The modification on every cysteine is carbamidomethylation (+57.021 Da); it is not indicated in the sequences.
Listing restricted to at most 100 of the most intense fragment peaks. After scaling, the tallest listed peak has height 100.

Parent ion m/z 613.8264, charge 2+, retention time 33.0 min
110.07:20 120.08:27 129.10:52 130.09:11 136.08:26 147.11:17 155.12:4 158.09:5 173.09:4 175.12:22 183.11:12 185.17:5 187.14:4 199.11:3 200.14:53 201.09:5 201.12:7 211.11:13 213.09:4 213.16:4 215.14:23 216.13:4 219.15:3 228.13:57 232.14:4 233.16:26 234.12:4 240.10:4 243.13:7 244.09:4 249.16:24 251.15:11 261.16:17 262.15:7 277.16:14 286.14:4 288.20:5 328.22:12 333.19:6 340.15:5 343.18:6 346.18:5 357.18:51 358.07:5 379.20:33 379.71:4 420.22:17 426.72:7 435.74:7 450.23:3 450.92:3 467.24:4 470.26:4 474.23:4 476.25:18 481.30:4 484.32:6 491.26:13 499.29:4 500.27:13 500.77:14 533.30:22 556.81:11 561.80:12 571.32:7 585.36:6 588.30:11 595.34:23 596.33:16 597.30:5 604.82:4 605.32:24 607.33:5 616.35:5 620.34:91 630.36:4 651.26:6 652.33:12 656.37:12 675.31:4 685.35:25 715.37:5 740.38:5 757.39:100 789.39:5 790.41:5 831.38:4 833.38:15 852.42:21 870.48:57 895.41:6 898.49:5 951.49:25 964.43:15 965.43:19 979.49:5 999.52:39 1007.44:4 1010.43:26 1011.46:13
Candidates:
- NLELHSLSTGR: very strong
Modifications: none
Theoretical neutral mass: 1225.6415 Da
Explained intensity: 52%
Organism: Homo sapiens
Observed mass: 1225.638 Da
Order not fixed by the main ion series: none
Marked peaks: 175.12 (y1) | 232.14 (y2) | 333.19 (y3) | 420.22 (y4) | 533.30 (y5) | 620.34 (y6) | 757.39 (y7) | 379.20 (y7^2) | 870.48 (y8) | 435.74 (y8^2) | 999.52 (y9) | 500.27 (y9^2) | 556.81 (y10^2) | 228.13 (b2) | 357.18 (b3) | 470.26 (b4) | 607.33 (b5) | 158.09 (y1-NH3) | 491.26 (y9-H2O^2) | 211.11 (b2-NH3) | 340.15 (b3-NH3) | 790.41 (b7-NH3) | 200.14 (a2) | 604.82 (precursor-H2O^2) | 605.32 (precursor-NH3^2) | 183.11 (internal SL-H2O) | 201.12 (internal SL) | 215.14 (internal LE-CO) | 243.13 (internal LE) | 251.15 (internal LH) | 110.07 (imm. H) | 500.77 (y9^2 13C)

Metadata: The sample comes from Homo sapiens. Method used for fragmentation: HCD.